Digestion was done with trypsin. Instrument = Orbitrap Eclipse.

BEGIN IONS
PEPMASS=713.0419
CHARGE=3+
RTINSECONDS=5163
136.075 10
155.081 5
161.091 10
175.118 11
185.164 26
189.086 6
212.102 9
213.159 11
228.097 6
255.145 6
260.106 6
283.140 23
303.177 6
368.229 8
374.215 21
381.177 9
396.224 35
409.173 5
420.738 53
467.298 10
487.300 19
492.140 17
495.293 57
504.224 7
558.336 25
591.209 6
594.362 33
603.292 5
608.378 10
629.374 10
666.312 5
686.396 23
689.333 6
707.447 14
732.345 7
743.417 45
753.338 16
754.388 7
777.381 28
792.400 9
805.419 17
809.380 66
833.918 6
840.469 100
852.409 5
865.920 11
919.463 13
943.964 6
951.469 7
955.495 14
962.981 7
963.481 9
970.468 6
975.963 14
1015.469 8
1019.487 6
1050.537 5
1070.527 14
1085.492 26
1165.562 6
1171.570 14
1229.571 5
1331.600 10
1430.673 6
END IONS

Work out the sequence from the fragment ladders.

The precursor ion at m/z 713.0419 carries charge 3+, so its neutral mass is 2136.104 Da.

y series | from C-terminus | start H2O + H+ (19.018):
y1 175.118: +156.100 = R
y2 303.177: +128.059 = Q
y3 374.215: +71.038 = A
y4 487.300: +113.085 = L/I
y5 558.336: +71.036 = A
y6 629.374: +71.038 = A
y7 686.396: +57.022 = G
y8 743.417: +57.021 = G
y9 840.469: +97.052 = P
y10 955.495: +115.026 = D
y11 1070.527: +115.032 = D
y12 1171.570: +101.043 = T
y13 1331.600: +160.030 = C(+57.02)
y14 1430.673: +99.073 = V
End of the y ladder to MH+: 706.44 = an unresolved gap

Reading from the N-terminal end, the b series starts at a proton (1.007):
b2 213.159: +212.152 = a gap, perhaps L/I + V
b 495.293: +282.134 = an unresolved gap
b 608.378: +113.085 = L/I
b 707.447: +99.069 = V

Together the steps give {212.152}{282.134}LVVC[+57.0215]TDDPGGAALAQR, with each open stretch written as its mass. I and L are not distinguished.

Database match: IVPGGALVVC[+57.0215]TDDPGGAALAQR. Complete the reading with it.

212.152 Da is IV, whose residues add up to 212.152.
282.134 Da is PGGA, whose residues add up to 282.133.
Total: 2136.100 Da calculated, 2136.104 Da from the precursor.

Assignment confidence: 99%
Annotation:
m/z 175.118: y1
m/z 303.177: y2
m/z 374.215: y3
m/z 487.300: y4
m/z 558.336: y5
m/z 629.374: y6
m/z 686.396: y7
m/z 743.417: y8
m/z 840.469: y9
m/z 420.738: y9++
m/z 955.495: y10
m/z 1070.527: y11
m/z 1171.570: y12
m/z 1331.600: y13
m/z 1430.673: y14
m/z 962.981: y20++
m/z 213.159: b2
m/z 495.293: b6
m/z 608.378: b7
m/z 707.447: b8
m/z 185.164: a2
m/z 467.298: a6
m/z 155.081: int PG
m/z 212.102: int PGG
m/z 260.106: int VC[+57.0215]
m/z 283.140: int PGGA
m/z 396.224: int PGGAL
m/z 492.140: int C[+57.0215]TDD
m/z 963.481: y20++ M+1